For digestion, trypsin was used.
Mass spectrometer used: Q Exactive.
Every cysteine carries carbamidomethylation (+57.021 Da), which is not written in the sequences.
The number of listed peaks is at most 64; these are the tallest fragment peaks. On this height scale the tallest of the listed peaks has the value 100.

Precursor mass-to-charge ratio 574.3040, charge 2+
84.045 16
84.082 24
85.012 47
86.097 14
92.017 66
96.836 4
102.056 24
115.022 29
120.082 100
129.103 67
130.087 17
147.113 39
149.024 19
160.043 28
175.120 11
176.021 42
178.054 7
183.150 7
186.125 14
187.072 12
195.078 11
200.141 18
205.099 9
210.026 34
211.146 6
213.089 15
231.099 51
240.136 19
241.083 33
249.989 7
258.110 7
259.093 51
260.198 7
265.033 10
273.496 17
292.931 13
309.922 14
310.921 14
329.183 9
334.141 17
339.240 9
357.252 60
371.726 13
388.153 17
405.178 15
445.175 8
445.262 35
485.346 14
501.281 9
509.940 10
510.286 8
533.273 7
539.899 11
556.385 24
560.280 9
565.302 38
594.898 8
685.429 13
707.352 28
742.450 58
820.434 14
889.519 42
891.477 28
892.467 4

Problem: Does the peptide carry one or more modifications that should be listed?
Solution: None.

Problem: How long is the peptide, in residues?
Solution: Residue count: 10.

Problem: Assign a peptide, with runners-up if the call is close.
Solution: EEFGEAKPLK (almost certain)

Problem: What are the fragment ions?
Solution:
- 84.045: imm E-18
- 84.082: imm K-17
- 86.097: imm L/I
- 102.056: a1
- 120.082: imm F
- 129.103: y1-18
- 130.087: y1-17
- 147.113: y1
- 183.150: internal PL-28
- 187.072: internal GE
- 200.141: internal AK
- 205.099: internal FG
- 211.146: internal PL
- 231.099: a2
- 241.083: b2-18
- 258.110: internal GEA
- 259.093: b2
- 260.198: y2
- 329.183: internal EAK
- 334.141: internal EFG
- 339.240: y3-18
- 357.252: y3
- 371.726: y7^2
- 388.153: b3-18
- 405.178: internal FGEA
- 445.175: b4-18
- 445.262: y8^2
- 485.346: y4
- 556.385: y5
- 565.302: precursor-18^2
- 685.429: y6
- 742.450: y7
- 889.519: y8

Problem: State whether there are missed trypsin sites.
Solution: None were missed.

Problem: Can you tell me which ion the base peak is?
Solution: m/z 120.082 is identified as imm F, representing the immonium ion of phenylalanine.